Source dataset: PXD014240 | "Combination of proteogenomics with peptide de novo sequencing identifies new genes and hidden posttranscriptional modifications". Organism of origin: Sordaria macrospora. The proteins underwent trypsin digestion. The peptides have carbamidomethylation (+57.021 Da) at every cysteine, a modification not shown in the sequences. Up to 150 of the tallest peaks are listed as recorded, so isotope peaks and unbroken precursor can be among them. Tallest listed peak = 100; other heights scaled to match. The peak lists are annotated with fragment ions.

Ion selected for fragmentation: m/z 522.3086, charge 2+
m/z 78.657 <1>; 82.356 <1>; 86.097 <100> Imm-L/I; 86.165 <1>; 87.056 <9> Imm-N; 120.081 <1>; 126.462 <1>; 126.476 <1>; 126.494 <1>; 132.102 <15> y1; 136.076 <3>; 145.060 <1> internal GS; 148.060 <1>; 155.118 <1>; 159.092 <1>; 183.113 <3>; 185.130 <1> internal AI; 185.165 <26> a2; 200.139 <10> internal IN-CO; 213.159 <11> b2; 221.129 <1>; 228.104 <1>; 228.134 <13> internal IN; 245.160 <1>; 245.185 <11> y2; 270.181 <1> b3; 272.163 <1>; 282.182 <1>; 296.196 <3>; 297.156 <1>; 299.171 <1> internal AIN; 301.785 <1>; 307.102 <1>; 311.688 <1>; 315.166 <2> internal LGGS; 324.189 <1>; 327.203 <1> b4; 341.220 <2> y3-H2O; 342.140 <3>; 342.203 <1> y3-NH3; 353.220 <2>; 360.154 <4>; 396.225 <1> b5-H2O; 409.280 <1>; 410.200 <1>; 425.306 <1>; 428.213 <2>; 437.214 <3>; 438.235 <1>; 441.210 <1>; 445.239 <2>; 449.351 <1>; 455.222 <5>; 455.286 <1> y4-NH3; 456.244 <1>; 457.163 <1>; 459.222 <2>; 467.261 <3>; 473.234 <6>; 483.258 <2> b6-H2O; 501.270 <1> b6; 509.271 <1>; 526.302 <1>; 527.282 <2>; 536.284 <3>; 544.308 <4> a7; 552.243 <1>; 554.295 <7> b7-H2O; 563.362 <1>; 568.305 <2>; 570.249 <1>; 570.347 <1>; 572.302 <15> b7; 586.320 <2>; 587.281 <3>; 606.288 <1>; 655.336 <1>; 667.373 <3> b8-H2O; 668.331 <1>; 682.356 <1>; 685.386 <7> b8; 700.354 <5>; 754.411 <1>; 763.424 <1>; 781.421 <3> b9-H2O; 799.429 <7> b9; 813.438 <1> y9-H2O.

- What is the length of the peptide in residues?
  11 residues long.

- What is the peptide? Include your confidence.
  #1 VLGGSSAINLL: 99%

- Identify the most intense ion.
  The peak at m/z 86.097 is Imm-L/I: the immonium ion of leucine or isoleucine.